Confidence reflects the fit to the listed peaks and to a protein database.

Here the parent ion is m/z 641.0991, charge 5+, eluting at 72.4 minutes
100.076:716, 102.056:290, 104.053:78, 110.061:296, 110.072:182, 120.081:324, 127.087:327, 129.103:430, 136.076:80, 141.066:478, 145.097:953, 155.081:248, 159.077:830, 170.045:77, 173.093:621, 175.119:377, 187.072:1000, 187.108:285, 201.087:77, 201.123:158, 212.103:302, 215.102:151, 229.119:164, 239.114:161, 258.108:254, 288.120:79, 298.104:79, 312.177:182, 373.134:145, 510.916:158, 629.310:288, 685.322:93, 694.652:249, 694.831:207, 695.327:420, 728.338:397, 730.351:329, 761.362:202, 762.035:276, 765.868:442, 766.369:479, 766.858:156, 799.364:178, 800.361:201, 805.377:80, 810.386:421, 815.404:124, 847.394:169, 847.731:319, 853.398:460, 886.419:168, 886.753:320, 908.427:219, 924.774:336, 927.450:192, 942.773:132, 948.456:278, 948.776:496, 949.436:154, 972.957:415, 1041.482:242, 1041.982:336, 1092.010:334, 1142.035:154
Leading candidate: ATGEADVEFVTHEDAVAAMSKDKNNMQHR
Probability correct: 0.99
Explained intensity: 76%
Stretches of unproven order: A1-T2, G3-E4, D14-A15, S20-D22, N25-Q27
Ion assignments: 102.06 (immonium E); 104.05 (immonium M); 110.07 (immonium H); 120.08 (immonium F); 141.07 (int TG-18); 145.10 (a2); 155.08 (b2-18); 159.08 (int TG); 173.09 (b2); 175.12 (y1); 187.07 (int GE); 187.11 (int DV-28); 201.09 (int EA); 201.12 (int VT); 212.10 (b3-18); 215.10 (int DV); 229.12 (int VE); 239.11 (int TH); 258.11 (int GEA); 288.12 (int TGE); 312.18 (y2); 373.13 (int GEAD); 510.92 (y13^3); 629.31 (y10^2); 685.32 (y5); 694.65 (y18^3); 694.83 (y11^2); 728.34 (y19^3); 730.35 (y12^2); 761.36 (y20^3); 765.87 (y13^2); 766.37 (y13^2 M+1); 799.36 (y6); 810.39 (y21^3); 815.40 (y14^2); 853.40 (y22^3); 886.42 (y23^3); 886.75 (y23^3 M+1); 908.43 (y16^2); 924.77 (y24^3); 927.45 (y7); 948.46 (y25^3); 972.96 (y17^2); 1041.48 (y18^2); 1041.98 (y18^2 M+1); 1092.01 (y19^2)

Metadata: Sample organism: Homo sapiens. Conditions of this sample: material: peripheral blood mononuclear cells; treatment: inflammatory stimulation plus dexamethasone; extract: nuclear proteins; method: Q Exactive LC-MS/MS. Digestion was done with trypsin. Peptide fragmentation: HCD.